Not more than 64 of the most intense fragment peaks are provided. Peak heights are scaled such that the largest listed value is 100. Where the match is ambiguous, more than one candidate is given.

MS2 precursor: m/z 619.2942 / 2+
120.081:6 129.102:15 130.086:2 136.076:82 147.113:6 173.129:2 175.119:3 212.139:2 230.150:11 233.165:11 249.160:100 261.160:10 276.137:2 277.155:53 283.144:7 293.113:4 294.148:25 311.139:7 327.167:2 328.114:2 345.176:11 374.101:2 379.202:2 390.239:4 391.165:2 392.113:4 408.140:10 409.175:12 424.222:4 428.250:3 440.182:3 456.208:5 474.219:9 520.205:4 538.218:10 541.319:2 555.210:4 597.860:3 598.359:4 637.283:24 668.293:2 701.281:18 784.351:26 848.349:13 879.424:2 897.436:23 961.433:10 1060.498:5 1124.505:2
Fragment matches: y1 +K (147.113), y2 +M(ox) (294.148), y3 +D (409.175), y4 +E (538.218), y5 +Y (701.281), y6 +F (848.349), y7 +L (961.433), y8 +Y (1124.505), b2 +LY (277.155), b3 +L (390.239), y1-H2O (129.102), y1-NH3 (130.086), y2-CH4SO (230.150), y2-H2O (276.137), y3-CH4SO (345.176), y3-H2O (391.165), y4-CH4SO (474.219), y4-H2O (520.205), y5-CH4SO (637.283), y6-CH4SO (784.351), y7-CH4SO (897.436), y8-CH4SO (1060.498), a2 (249.160), LF-CO internal (233.165), LF internal (261.160), FY-CO internal (283.144), YE internal (293.113), FY internal (311.139), EDM(ox)-H2O internal (374.101), EDM(ox) internal (392.113), YED internal (408.140), YLF internal (424.222), FYE internal (440.182), FYED internal (555.210), F immonium (120.081), Y immonium (136.076)
Peptide call: LYLFYEDM(ox)K
Confidence in the match: firm, 99%
Molecular formula: C59H84N10O17S | Theoretical neutral mass: 1236.5737 Da | Precursor error: +0.1 ppm

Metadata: organism=Homo sapiens. Note that fragmentation was by HCD.